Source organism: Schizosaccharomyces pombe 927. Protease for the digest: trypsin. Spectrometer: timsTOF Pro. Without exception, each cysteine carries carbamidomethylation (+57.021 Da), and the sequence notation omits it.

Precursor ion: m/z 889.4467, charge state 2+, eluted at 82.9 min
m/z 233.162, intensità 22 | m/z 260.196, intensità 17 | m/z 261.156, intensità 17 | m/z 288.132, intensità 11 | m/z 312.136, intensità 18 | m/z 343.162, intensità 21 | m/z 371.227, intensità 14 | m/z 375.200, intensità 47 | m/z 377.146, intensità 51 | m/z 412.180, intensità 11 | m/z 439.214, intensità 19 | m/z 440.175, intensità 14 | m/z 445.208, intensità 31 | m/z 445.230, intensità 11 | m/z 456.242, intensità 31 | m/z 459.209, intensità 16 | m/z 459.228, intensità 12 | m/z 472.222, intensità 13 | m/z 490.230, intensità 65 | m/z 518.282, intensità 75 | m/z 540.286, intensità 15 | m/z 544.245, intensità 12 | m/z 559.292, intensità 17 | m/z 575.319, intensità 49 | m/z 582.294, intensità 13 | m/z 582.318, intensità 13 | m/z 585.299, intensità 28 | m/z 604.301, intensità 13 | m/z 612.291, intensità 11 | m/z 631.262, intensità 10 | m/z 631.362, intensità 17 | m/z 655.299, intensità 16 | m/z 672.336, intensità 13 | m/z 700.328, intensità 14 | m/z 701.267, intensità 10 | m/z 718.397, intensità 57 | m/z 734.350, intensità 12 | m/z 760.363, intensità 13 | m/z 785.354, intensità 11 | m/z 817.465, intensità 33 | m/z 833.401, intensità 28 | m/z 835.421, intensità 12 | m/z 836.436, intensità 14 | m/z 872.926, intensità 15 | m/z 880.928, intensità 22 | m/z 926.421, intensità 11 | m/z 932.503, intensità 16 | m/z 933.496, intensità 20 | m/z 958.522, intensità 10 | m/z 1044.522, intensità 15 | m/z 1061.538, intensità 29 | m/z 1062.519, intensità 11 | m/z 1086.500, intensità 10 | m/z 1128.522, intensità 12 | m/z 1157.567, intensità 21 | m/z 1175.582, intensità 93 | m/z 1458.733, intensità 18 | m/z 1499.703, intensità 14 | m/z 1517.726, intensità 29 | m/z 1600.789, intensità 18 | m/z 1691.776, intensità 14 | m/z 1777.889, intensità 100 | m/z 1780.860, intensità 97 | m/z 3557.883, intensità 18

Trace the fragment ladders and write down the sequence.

The precursor's neutral mass is 1776.879 Da, given m/z 889.4467 and charge 2+.

In the y series, reading runs from the C-terminus and begins at water plus a proton (19.018):
y2 260.196: +241.178 = possibly K + L/I (order not shown)
y4 518.282: +258.086 = perhaps E + E
y5 631.362: +113.080 = L/I
y6 718.397: +87.035 = S
y7 817.465: +99.068 = V
y8 932.503: +115.038 = D
y9 1061.538: +129.035 = E
y10 1175.582: +114.044 = N
y(n) 1517.726: +342.144 = an open gap
From the last y ion to the whole peptide (MH+): 260.16 = possibly F + L/I (order not shown)

Beginning at a proton (1.007), read the b ions from the N-terminus:
b2 261.156: +260.149 = possibly F + L/I (order not shown)
b3 375.200: +114.044 = N
b4 490.230: +115.030 = D

b 490.230 plus y 1175.582 differs from the neutral mass plus two protons by 113.08 = L/I

Partial sequence: <260.149>NDLNEDVSL<258.086><241.178>. Leu and Ile weigh the same, so both are written L.

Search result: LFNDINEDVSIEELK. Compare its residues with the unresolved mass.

The gap of 260.149 is LF, calculated 260.152.
The gap of 258.086 is EE, calculated 258.085.
The gap of 241.178 is LK, calculated 241.179.
Peptide mass: 1776.878 Da (calculated).

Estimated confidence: 99%
Identified fragments: 233.162 -> a2+, 260.196 -> y2+, 261.156 -> b2+, 343.162 -> internal NDI, 371.227 -> y3-H2O+, 375.200 -> b3+, 377.146 -> internal FND, 459.209 -> internal SIEE, 472.222 -> b4-H2O+, 490.230 -> b4+, 518.282 -> y4+, 585.299 -> b5-H2O+, 631.362 -> y5+, 700.328 -> b6-NH3+, 718.397 -> y6+, 817.465 -> y7+, 880.928 -> precursor-NH3++, 932.503 -> y8+, 1044.522 -> y9-NH3+, 1061.538 -> y9+, 1157.567 -> y10-H2O+, 1175.582 -> y10+, 1499.703 -> y13-H2O+, 1517.726 -> y13+, 1777.889 -> precursor+